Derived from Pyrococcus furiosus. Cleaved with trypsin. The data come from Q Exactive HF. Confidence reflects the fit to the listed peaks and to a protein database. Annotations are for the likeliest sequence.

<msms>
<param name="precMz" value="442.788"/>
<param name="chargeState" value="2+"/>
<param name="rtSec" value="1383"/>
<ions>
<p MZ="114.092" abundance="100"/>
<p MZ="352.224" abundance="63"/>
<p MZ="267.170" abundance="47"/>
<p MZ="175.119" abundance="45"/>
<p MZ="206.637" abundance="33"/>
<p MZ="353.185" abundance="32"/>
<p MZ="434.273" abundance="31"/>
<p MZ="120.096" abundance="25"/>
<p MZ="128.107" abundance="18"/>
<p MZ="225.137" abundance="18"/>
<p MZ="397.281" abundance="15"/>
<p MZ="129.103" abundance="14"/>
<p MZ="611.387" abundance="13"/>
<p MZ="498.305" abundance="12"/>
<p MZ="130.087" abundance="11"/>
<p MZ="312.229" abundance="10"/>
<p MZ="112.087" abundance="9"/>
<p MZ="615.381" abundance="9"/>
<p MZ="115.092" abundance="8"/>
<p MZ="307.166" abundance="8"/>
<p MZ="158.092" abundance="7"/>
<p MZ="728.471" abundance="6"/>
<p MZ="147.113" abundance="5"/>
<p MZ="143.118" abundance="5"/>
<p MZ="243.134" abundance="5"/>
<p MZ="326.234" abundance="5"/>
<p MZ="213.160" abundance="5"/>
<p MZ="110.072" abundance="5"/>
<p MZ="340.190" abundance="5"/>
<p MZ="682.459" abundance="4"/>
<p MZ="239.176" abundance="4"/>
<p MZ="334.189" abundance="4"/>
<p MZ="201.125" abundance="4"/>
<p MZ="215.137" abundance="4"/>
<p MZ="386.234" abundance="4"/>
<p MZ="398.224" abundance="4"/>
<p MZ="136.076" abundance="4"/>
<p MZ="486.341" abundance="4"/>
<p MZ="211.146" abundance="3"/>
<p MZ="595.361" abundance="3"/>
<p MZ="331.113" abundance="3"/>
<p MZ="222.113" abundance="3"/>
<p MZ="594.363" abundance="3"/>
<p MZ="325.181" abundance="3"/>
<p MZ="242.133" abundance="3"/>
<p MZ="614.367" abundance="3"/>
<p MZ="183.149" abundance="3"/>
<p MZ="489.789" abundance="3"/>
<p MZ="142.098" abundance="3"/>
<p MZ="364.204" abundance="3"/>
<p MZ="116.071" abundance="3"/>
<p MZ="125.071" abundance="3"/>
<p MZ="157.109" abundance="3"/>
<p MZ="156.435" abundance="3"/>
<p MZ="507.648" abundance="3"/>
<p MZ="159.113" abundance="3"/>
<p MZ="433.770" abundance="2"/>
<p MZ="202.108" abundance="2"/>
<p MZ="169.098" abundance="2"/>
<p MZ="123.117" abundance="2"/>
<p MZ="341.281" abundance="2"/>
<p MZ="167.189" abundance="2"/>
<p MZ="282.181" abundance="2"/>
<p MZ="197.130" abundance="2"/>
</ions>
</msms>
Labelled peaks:
- 175.119: y1 +R
- 486.341: y4 +VIV
- 615.381: y5 +E
- 728.471: y6 +L
- 498.305: b4
- 611.387: b5 +I
- 157.109: y1-H2O
- 158.092: y1-NH3
- 594.363: b5-NH3
- 434.273: parent-NH3 2+
- 112.087: R-NH3 immonium
Best candidate: RLEVIVR, confident, 99%
PTMs: none; Explained intensity: 21%; Protein: Sulfhydrogenase 2 subunit alpha (shyA, E7FHC4); Location: 391-397; Neutral mass: 883.561 Da; Order not fixed by the main ion series: none